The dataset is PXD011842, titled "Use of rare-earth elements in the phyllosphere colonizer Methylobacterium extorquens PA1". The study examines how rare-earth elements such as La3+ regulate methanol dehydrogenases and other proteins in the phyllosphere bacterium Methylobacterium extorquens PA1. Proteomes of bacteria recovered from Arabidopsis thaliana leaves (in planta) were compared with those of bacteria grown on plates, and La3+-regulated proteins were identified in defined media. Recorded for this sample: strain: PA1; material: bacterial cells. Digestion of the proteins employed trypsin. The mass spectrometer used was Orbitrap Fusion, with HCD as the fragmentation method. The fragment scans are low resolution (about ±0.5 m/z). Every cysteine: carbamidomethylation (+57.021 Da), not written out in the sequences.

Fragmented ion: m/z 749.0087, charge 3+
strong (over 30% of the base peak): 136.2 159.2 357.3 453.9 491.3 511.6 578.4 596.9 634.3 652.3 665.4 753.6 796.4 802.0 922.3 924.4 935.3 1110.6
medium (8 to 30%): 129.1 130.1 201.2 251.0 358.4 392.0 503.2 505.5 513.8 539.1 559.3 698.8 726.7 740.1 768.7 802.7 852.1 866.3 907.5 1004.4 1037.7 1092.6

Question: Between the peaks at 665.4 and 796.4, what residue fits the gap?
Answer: Here the gap is 131.0, a match for methionine (M) with its residue mass of 131.0.

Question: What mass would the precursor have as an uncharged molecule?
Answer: The neutral mass is 2244.004 Da, from (m/z − 1.00728) × 3.

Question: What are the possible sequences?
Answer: IHGTNEPWSIGEQMSSGCVR
Chance of being right: 0.99
Other candidates: -

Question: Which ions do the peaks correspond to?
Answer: 159.2 (imm(W)) | 251.0 (b2) | 491.3 (y4) | 505.5 (b5-H2O) | 559.3 (b10-H2O++) | 578.4 (y5) | 596.9 (b11++) | 634.3 (b6-H2O) | 652.3 (b6) | 665.4 (y6) | 740.1 (y13-H2O++) | 796.4 (y7) | 907.5 (a8 or y8-NH3) | 924.4 (y8) | 935.3 (b8) | 1004.4 (b9-H2O) | 1092.6 (y10-H2O) | 1110.6 (y10)

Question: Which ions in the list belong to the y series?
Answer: y4, y5, y6, y7, y8 and y10.

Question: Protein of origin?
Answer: L,D-transpeptidase (KEC54_16160, A0AAX3WB05), residues 177 to 196 (other genes whose proteins hold it: 2).

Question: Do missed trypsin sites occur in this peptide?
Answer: No, none.